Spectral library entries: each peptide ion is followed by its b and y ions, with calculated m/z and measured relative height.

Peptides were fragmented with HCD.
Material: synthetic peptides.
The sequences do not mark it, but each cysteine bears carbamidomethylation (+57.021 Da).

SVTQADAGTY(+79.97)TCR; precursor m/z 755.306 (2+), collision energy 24
175.119	3 "y1+"
187.108	16 "b2+"
288.155	10 "b3+"
335.150	4 "y2+"
416.214	5 "b4+"
436.197	8 "y3+"
487.251	21 "b5+"
547.702	1 "y9++"
602.278	12 "b6+"
611.732	22 "y10++"
662.255	100 "y11++"
673.315	14 "b7+"
679.227	14 "y4+"
711.790	1 "y12++"
730.337	2 "b8+"
780.275	14 "y5+"
831.384	3 "b9+"
837.296	76 "y6+"
908.333	40 "y7+"
1023.360	72 "y8+"
1094.397	65 "y9+"
1175.462	1 "b11+"
1222.456	4 "y10+"
1323.504	11 "y11+"

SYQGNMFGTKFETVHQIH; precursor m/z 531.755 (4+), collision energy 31
156.077	100 "y1+"
251.103	18 "b2+"
267.643	10 "y4++"
269.161	10 "y2+"
317.177	4 "y5++"
367.701	4 "y6++"
379.161	2 "b3+"
397.219	7 "y3+"
432.222	2 "y7++"
432.895	4 "y11+++"
481.917	6 "y12+++"
505.756	5 "y8++"
525.598	7 "y13+++"
534.278	18 "y4+"
563.612	2 "y14+++"
569.804	5 "y9++"
582.619	12 "y15+++"
625.305	4 "y16+++"
633.347	4 "y5+"
648.838	24 "y11++"
722.373	23 "y12++"
734.394	8 "y6+"
787.893	5 "y13++"
795.867	2 "b14++"
844.914	2 "y14++"
863.437	5 "y7+"
873.425	3 "y15++"
1010.505	6 "y8+"

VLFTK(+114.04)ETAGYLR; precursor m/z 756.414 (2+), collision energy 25
175.119	7 "y1+"
213.160	18 "b2+"
288.203	6 "y2+"
360.228	7 "b3+"
451.266	4 "y3+"
461.276	4 "b4+"
508.288	15 "y4+"
526.280	8 "y8++"
576.804	25 "y9++"
579.325	11 "y5+"
650.338	100 "y10++"
680.373	17 "y6+"
703.414	9 "b5+"
706.880	14 "y11++"
809.415	29 "y7+"
832.456	7 "b6+"
933.504	4 "b7+"
1004.541	7 "b8+"
1051.553	18 "y8+"
1061.563	2 "b9+"
1152.601	24 "y9+"
1224.626	3 "b10+"
1299.669	20 "y10+"
1337.710	4 "b11+"

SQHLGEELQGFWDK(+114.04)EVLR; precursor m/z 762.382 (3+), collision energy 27
175.119	34 "y1+"
216.098	16 "b2+"
288.203	25 "y2+"
353.157	48 "b3+"
379.730	5 "y5++"
387.271	21 "y3+"
391.177	6 "b7++"
437.243	8 "y6++"
447.719	13 "b8++"
466.241	34 "b4+"
511.749	16 "b9++"
516.314	28 "y4+"
523.262	7 "b5+"
530.283	61 "y7++"
540.259	21 "b10++"
603.817	26 "y8++"
613.794	12 "b11++"
632.328	38 "y9++"
652.305	13 "b6+"
696.357	12 "y10++"
706.833	9 "b12++"
752.899	16 "y11++"
758.452	39 "y5+"
781.348	54 "b7+"
817.420	9 "y12++"
873.479	81 "y6+"
885.416	9 "b14++"
894.432	44 "b8+"
910.452	48 "y14++"
966.994	29 "y15++"
999.471	8 "b16++"
1022.490	31 "b9+"
1035.524	56 "y16++"
1056.013	7 "b17++"
1059.558	100 "y7+"
1079.512	46 "b10+"
1206.627	23 "y8+"
1226.580	37 "b11+"
1263.648	70 "y9+"
1391.707	10 "y10+"

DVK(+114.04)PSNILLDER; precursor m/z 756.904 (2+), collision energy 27
215.103	1 "b2+"
304.162	8 "y2+"
419.188	3 "y3+"
457.241	44 "b3+"
528.788	2 "y9++"
532.273	3 "y4+"
645.357	4 "y5+"
649.857	36 "y10++"
699.391	1 "y11++"
758.441	1 "y6+"
868.452	1 "b7+"
872.484	1 "y7+"
959.516	3 "y8+"
1056.568	100 "y9+"
1298.706	2 "y10+"

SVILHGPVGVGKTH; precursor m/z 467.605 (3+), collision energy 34
156.077	100 "y1+"
187.108	64 "b2+"
221.624	6 "y4++"
257.124	53 "y2+"
271.158	6 "y5++"
299.669	7 "y6++"
300.192	14 "b3+"
304.182	2 "b6++"
385.219	7 "y3+"
397.730	3 "y8++"
413.276	1 "b4+"
426.240	12 "y9++"
442.241	47 "y4+"
494.770	72 "y10++"
541.309	7 "y5+"
550.335	4 "b5+"
551.312	14 "y11++"
598.331	28 "y6+"
607.356	11 "b6+"
607.854	18 "y12++"
657.388	2 "y13++"
697.399	6 "y7+"
704.409	1 "b7+"
794.452	14 "y8+"
803.477	2 "b8+"
851.473	30 "y9+"
860.499	6 "b9+"
988.532	5 "y10+"

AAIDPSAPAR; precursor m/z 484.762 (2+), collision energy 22
143.081	14 "b2+"
256.166	18 "b3+"
299.669	50 "y6++"
343.209	7 "y3+"
357.182	12 "y7++"
371.193	43 "b4+"
413.725	21 "y8++"
449.243	4 "y9++"
468.245	2 "b5+"
501.278	5 "y5+"
598.331	100 "y6+"
626.314	3 "b7+"
713.358	52 "y7+"
826.442	11 "y8+"

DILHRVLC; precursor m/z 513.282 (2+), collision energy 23
179.048	37 "y1+"
229.118	45 "b2+"
292.133	14 "y2+"
342.684	21 "y5++"
367.719	16 "b6++"
399.226	100 "y6++"
424.261	45 "b7++"
455.768	16 "y7++"
479.261	8 "b4+"
547.302	28 "y4+"
635.362	11 "b5+"
684.361	70 "y5+"
734.431	16 "b6+"
797.445	51 "y6+"
847.515	35 "b7+"

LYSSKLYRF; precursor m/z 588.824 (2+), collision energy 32
277.155	19 "b2+"
322.187	4 "y2+"
363.719	4 "y5++"
364.187	4 "b3+"
407.235	6 "y6++"
450.751	34 "y7++"
485.251	14 "y3+"
506.285	5 "b8++"
532.282	37 "y8++"
598.335	30 "y4+"
692.398	2 "b6+"
726.430	15 "y5+"
813.462	26 "y6+"
900.494	100 "y7+"
1063.557	16 "y8+"

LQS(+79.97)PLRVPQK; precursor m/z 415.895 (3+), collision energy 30
147.113	66 "y1+"
242.150	25 "b2+"
275.171	10 "y2+"
314.200	5 "y5++"
370.742	6 "y6++"
372.224	80 "y3+"
388.197	9 "b6++"
409.148	8 "b3+"
419.269	100 "y7++"
437.731	4 "b7++"
471.293	23 "y4+"
502.768	20 "y8++"
627.394	21 "y5+"
740.478	9 "y6+"
775.386	6 "b6+"
837.531	35 "y7+"

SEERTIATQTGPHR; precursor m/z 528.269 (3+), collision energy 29
175.119	16 "y1+"
205.119	10 "y3++"
217.082	15 "b2+"
233.630	14 "y4++"
284.154	18 "y5++"
302.140	2 "b5++"
312.178	2 "y2+"
348.183	6 "y6++"
358.682	5 "b6++"
394.201	10 "b7++"
398.707	12 "y7++"
409.231	35 "y3+"
434.225	5 "y8++"
444.725	15 "b8++"
466.252	68 "y4+"
502.226	2 "b4+"
508.754	5 "b9++"
559.278	8 "b10++"
567.300	100 "y5+"
603.273	12 "b5+"
683.863	16 "y12++"
695.358	30 "y6+"
704.844	6 "b13++"
716.357	28 "b6+"
787.394	57 "b7+"
796.406	14 "y7+"
867.443	9 "y8+"
888.442	26 "b8+"
1016.501	13 "b9+"
1117.548	2 "b10+"